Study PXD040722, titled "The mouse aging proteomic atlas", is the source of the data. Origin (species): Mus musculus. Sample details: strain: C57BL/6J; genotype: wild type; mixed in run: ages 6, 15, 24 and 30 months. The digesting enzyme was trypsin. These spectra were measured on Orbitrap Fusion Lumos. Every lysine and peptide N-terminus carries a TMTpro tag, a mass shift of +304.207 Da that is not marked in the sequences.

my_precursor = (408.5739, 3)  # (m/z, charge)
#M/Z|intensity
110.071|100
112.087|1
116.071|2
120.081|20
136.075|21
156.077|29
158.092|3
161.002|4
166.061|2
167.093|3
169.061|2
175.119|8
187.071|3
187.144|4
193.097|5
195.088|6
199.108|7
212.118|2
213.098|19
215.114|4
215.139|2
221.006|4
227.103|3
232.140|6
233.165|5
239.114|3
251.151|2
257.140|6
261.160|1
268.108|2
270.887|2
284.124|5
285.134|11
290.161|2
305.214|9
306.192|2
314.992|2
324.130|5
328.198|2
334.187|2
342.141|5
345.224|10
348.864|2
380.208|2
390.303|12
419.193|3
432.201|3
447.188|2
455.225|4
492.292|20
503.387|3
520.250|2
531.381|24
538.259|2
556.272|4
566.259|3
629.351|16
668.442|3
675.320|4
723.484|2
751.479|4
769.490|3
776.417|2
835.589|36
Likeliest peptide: LLHTLEGH [99%]
PTMs: only the fixed ones
Protein: Superkiller complex protein 8 (Skic8, Q9ERF3)
Location: 182-189
Protein's organism: Mus musculus
Residues the ladder does not order: L1-L2
Labelled peaks:
| m/z | ion |
|---|---|
| 110.071 | Imm-H |
| 156.077 | y1 |
| 169.061 | int EG-H2O |
| 187.071 | int EG |
| 187.144 | int TL-CO |
| 195.088 | y2-H2O |
| 213.098 | y2 |
| 215.139 | int TL |
| 239.114 | int HT |
| 251.151 | int LH |
| 305.214 | whole tag |
| 324.130 | y3-H2O |
| 342.141 | y3 |
| 390.303 | a1 |
| 455.225 | y4 |
| 503.387 | a2 |
| 531.381 | b2 |
| 538.259 | y5-H2O |
| 556.272 | y5 |
| 668.442 | b3 |
| 675.320 | y6-H2O |
| 751.479 | b4-H2O |
| 769.490 | b4 |